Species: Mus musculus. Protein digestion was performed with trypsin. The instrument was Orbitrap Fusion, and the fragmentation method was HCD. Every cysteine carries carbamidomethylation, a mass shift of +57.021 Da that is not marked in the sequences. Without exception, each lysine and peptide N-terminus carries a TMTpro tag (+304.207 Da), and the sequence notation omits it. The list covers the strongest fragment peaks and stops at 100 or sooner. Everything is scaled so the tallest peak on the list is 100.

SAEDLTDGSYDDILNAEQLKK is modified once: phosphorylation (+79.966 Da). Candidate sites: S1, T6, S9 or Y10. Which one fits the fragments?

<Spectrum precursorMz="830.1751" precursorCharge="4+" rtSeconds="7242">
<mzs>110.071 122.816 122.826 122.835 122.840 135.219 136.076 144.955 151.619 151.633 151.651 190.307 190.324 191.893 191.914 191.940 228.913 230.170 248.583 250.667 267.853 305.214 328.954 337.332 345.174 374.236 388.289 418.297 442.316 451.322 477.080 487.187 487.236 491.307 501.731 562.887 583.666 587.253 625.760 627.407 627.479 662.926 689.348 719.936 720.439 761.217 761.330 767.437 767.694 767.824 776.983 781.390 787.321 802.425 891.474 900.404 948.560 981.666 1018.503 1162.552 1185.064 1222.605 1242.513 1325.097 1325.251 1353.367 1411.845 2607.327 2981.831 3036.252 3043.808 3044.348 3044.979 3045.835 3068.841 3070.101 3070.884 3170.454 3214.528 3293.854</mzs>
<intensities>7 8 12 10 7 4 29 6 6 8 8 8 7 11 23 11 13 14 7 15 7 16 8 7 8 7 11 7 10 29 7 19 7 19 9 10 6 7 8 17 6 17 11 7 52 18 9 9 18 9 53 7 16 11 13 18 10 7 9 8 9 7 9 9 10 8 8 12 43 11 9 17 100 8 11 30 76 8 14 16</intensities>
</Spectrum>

S1 accounts for b4 at 787.321 and b5 at 900.404, which T6 cannot do. Checked against b4 at 787.321 and b5 at 900.404: S1 fits, no fit for S9. S1 fits b4 at 787.321 and b5 at 900.404; the alternative, Y10, fails to. The location is S1: S(+79.97)AEDLTDGSYDDILNAEQLKK.

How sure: 99%
Peak identities:
136.08 → immonium Y
305.21 → intact tag
442.32 → y2++
451.32 → y1
562.89 → y4++
627.41 → y5++
662.93 → y6++
689.35 → b4-H3PO4
787.32 → b4
802.43 → b5-H3PO4
900.40 → b5
1018.50 → b7-H3PO4
1162.55 → b9-H3PO4
1242.51 → b9-H2O